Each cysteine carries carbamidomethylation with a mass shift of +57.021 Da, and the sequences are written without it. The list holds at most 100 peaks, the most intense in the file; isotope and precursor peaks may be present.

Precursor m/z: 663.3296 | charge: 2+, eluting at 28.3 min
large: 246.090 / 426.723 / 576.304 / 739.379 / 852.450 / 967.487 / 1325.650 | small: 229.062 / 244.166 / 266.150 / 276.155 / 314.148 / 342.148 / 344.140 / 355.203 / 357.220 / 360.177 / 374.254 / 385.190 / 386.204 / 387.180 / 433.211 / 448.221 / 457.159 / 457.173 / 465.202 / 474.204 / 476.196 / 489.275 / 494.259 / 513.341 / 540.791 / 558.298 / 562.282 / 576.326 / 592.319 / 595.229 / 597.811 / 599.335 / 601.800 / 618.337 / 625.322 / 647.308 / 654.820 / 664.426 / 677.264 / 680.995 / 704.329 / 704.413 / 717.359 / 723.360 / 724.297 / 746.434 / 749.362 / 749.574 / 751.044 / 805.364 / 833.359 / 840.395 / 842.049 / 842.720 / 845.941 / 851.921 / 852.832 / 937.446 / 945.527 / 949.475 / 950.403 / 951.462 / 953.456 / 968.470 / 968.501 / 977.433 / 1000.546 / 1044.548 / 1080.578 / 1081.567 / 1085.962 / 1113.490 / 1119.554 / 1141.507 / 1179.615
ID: MNIDLYSDRAK (confidence 99%)
Modified residues: none | Formula: C56H92N16O19S | Mass error: +0.1 ppm | Cleavages seen: 8 of 10 | Species: Caulobacter vibrioides | Order taken from the database: R9-K11
Assignments: b2-17 = 229.062; b2 = 246.090; b3-17 = 342.148; y3-17 = 357.220; y3 = 374.254; b4-17 = 457.173; b4 = 474.204; y4 = 489.275; y9^2 = 540.791; y5-18 = 558.298; y5 = 576.304; y10^2 = 597.811; parent-17^2 = 654.820; y6 = 739.379; y7 = 852.450; y8-18 = 949.475; y8 = 967.487; y9 = 1080.578; parent = 1325.650

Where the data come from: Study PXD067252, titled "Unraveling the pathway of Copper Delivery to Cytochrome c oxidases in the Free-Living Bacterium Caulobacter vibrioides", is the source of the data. The sample is from Caulobacter vibrioides NA1000. The peptides result from digestion with trypsin. Measured on timsTOF Pro.